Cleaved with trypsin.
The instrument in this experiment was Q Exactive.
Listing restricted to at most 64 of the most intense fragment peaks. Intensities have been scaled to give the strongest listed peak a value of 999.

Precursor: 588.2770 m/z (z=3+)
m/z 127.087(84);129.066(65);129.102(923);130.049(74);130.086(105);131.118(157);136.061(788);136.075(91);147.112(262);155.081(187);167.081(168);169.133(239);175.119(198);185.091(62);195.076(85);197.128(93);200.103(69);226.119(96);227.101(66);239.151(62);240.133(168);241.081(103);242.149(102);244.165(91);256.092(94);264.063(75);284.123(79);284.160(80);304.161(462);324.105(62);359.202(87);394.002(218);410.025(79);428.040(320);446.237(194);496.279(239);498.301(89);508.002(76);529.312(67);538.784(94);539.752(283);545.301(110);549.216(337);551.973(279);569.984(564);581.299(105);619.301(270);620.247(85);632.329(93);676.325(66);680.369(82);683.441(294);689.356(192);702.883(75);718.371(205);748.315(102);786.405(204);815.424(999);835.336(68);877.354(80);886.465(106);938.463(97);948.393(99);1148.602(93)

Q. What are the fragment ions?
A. {"175.12": "y1 +R", "304.16": "y2 +E", "619.30": "y5 +SID", "718.37": "y6 +V", "815.42": "y7 +P", "886.47": "y8 +A", "324.11": "b2 +RS(ph)", "549.22": "b4 +PQ", "620.25": "b5 +A", "748.32": "b6 +Q", "877.35": "b7 +E", "948.39": "b8 +A", "284.16": "int. PVS"}

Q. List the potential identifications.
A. RS(ph)PQAQEAPVSIDER, probability 99%

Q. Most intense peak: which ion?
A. The ion observed at m/z 815.424 is y7. It represents the last 7 residues (PVSIDER), charge 1+.